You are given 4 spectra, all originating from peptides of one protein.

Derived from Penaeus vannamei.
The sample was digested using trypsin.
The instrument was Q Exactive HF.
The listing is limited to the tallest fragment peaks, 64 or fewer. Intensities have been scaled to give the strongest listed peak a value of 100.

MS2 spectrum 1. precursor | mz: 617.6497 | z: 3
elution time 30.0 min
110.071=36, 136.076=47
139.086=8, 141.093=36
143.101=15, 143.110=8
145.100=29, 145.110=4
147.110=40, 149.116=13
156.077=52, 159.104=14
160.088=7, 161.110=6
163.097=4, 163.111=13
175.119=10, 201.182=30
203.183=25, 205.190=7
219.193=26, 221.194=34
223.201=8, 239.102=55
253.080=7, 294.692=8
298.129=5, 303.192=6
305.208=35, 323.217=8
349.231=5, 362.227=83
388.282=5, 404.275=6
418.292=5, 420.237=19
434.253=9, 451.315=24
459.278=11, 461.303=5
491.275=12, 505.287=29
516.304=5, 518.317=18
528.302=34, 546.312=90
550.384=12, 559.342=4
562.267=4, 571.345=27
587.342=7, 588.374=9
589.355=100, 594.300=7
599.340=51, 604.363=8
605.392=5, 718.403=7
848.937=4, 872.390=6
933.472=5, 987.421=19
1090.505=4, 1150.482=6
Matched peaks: y1 +H (156.077), y2 +K[iTRAQ8plex] (588.374), y2 2+ (294.692), b1 +[iTRAQ8plex]-D (420.237), b3 +SS (594.300), b5 +YD (872.390), b6 +D (987.421), b7 +Y (1150.482), y2-NH3 (571.345), H immonium (110.071), Y immonium (136.076)
Hits:
#1 [iTRAQ8plex]-DSSYDDYLK[iTRAQ8plex]H: 0.99

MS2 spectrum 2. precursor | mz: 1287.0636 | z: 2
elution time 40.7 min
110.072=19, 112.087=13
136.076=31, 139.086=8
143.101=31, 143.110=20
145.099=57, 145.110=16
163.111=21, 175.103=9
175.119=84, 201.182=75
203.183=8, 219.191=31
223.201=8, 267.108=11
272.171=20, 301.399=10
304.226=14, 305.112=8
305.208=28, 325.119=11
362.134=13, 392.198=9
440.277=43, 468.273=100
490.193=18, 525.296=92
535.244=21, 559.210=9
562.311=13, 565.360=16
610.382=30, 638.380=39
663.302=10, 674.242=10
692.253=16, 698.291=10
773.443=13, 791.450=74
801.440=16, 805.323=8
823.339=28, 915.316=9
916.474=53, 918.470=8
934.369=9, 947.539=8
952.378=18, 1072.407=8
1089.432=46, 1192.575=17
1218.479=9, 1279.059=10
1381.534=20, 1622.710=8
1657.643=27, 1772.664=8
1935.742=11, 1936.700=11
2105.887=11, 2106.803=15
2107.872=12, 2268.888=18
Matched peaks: y1 +R (175.119), y5 (535.244), y6 +Q (663.302), y7 +C[Carbamidomethyl] (823.339), y8 +Q[Deamidated] (952.378), y9 +H (1089.432), y10 +E (1218.479), y11 +Y (1381.534), y13 +FE (1657.643), y14 +D (1772.664), y15 +Y (1935.742), b1 +[iTRAQ8plex]-Y (468.273), b2 +G (525.296), b3 +L (638.380), b4 +Y (801.440), b5 +D (916.474), b7 +FE (1192.575), y7-H2O (805.323), y8-H2O (934.369), y9-NH3 (1072.407), a1 (440.277), a3 (610.382), a4 (773.443), int. EH (267.108), int. EYEH (559.210), H immonium (110.072), R-NH3 immonium (112.087), Y immonium (136.076)
Hits:
#1 [iTRAQ8plex]-YGLYDFEYEHQ[Deamidated]C[Carbamidomethyl]QGTSDR: 0.98

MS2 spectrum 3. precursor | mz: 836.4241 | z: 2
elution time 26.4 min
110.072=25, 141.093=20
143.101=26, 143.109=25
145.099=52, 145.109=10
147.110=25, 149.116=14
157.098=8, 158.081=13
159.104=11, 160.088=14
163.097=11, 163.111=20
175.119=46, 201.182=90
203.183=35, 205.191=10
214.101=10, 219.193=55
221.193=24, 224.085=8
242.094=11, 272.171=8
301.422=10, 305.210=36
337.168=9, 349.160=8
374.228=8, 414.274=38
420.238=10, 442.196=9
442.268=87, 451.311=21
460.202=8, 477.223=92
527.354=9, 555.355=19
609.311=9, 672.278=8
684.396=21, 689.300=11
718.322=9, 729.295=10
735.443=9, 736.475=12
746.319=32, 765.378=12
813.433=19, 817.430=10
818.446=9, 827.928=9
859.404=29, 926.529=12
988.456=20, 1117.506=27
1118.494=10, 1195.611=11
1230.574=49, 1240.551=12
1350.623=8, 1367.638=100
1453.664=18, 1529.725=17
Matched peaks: y1 +R (175.119), y2 +C[Propionamide] (349.160), y3 +Q (477.223), y5 +PD (689.300), y6 +G (746.319), y7 +L (859.404), y8 +E (988.456), y9 +E (1117.506), y10 +L (1230.574), b1 +[iTRAQ8plex]-H (442.268), b2 +L (555.355), b3 +E (684.396), b4 +E (813.433), b5 +L (926.529), b8 +GPD (1195.611), y3-NH3 (460.202), y5-NH3 (672.278), y6-NH3 (729.295), a1 (414.274), a2 (527.354), precursor-NH3 2+ (827.928), H immonium (110.072), cleaved tag (305.210)
Hits:
#1 [iTRAQ8plex]-HLEELGPDQC[Propionamide]R: 0.90

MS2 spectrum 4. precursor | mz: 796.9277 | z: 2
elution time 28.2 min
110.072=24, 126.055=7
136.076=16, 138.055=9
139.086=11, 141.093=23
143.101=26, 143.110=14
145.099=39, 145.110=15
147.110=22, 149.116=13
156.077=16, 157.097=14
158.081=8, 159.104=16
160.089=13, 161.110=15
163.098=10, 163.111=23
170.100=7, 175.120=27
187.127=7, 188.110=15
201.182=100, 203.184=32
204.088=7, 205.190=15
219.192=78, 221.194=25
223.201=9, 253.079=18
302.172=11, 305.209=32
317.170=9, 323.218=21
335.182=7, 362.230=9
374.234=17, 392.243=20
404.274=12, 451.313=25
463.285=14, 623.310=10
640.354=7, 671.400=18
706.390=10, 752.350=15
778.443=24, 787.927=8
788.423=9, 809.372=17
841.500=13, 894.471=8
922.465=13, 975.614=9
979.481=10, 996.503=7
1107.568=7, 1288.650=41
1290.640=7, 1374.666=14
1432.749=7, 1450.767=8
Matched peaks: y3 +GK[iTRAQ8plex]Y (671.400), y5 +GI (841.500), b1 +[iTRAQ8plex]-S (392.243), b2 +A (463.285), b3 +C[Carbamidomethyl] (623.310), b4 +E (752.350), b5 +G (809.372), b6 +I (922.465), b7 +G (979.481), b8 2+ +K[iTRAQ8plex] (706.390), precursor-H2O 2+ (787.927), precursor-NH3 2+ (788.423), Y immonium (136.076), cleaved tag (305.209)
Hits:
#1 [iTRAQ8plex]-SAC[Carbamidomethyl]EGIGK[iTRAQ8plex]Y: 0.99

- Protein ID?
  Cofilin/actin-depolymerizing factor (C7M84_014722, A0A3R7Q305).

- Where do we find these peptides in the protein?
  DSSYDDYLKH (46-55), HLEELGPDQCR (55-65), YGLYDFEYEHQCQGTSDR (66-83), SACEGIGKY (116-124).

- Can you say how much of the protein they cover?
  The coverage comes to 47 of 148 residues, or 32%.